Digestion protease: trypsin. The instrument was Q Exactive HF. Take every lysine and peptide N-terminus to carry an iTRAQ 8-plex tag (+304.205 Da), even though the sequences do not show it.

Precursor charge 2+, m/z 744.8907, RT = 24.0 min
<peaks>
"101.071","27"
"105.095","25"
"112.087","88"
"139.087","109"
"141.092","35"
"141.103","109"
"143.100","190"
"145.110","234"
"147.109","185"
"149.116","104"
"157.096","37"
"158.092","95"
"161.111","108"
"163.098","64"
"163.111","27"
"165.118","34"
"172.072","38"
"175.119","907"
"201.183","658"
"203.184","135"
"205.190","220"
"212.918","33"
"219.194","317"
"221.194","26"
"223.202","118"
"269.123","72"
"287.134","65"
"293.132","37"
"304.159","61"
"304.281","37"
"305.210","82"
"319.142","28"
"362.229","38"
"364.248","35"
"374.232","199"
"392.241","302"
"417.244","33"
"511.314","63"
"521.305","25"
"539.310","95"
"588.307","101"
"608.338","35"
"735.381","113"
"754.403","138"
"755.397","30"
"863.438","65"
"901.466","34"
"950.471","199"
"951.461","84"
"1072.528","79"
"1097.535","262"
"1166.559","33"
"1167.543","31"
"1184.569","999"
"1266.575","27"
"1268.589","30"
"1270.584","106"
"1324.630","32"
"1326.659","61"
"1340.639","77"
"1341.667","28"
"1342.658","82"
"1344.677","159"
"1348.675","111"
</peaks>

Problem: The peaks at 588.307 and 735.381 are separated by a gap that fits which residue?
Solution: The two peaks differ by 147.074; this matches phenylalanine (F), residue mass 147.068.

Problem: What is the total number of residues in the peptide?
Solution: The peptide is 10 residues long.

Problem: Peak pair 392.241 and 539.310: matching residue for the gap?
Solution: The separation is 147.069, consistent with phenylalanine (F) at residue mass 147.068.

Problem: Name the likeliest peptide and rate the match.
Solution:
#1 SFSQFGNLER [confident]

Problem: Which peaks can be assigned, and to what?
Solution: 101.071 imm. Q, 112.087 imm. R-NH3, 158.092 y1-NH3, 175.119 y1, 287.134 y2-NH3, 304.159 y2, 305.210 tag ion, 364.248 a1, 392.241 b1, 417.244 y3, 511.314 a2, 521.305 b2-H2O, 539.310 b2, 588.307 y5, 608.338 b3-H2O, 735.381 y6, 754.403 b4, 863.438 y7, 901.466 b5, 950.471 y8, 1072.528 b7, 1097.535 y9

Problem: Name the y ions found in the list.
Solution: y1, y2, y3, y5, y6, y7, y8 and y9.

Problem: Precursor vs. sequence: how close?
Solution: Calc. m/z 744.8910, error -0.5 ppm.